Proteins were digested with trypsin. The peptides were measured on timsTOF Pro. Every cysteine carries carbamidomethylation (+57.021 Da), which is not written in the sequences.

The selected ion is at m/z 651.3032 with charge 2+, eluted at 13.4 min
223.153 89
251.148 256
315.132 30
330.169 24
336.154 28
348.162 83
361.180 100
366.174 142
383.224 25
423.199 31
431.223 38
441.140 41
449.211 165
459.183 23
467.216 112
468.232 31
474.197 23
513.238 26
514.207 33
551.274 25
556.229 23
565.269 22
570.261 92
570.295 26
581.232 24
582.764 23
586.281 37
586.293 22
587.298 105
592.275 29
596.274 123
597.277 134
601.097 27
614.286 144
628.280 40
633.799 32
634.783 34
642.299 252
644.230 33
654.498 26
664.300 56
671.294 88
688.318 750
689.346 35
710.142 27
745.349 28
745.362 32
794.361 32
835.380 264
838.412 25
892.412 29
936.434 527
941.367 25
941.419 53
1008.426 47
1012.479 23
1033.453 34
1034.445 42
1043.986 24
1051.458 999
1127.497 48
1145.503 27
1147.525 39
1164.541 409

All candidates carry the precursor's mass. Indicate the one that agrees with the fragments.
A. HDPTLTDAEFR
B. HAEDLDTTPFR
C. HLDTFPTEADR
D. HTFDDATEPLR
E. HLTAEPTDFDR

HLDTFPTEADR, listed as C. Compare the matched b and y ions: 2 for A, 2 for B, 12 for C, 3 for D and 5 for E.

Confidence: confident
Interpreted peaks: {"a(2)+": 223.153, "b(2)+": 251.148, "y(6)-NH3++": 336.154, "b(3)-H2O+": 348.162, "y(3)+": 361.180, "b(3)+": 366.174, "b(4)-H2O+": 449.211, "b(4)+": 467.216, "int(PTEAD)": 514.207, "a(5)+": 586.293, "b(5)-H2O+": 596.274, "b(5)+": 614.286, "precursor-H2O++": 642.299, "y(6)-NH3+": 671.294, "y(6)+": 688.318, "y(7)+": 835.380, "y(8)+": 936.434, "b(8)+": 941.419, "y(9)-H2O+": 1033.453, "y(9)+": 1051.458, "b(10)+": 1127.497, "y(10)-NH3+": 1147.525, "y(10)+": 1164.541}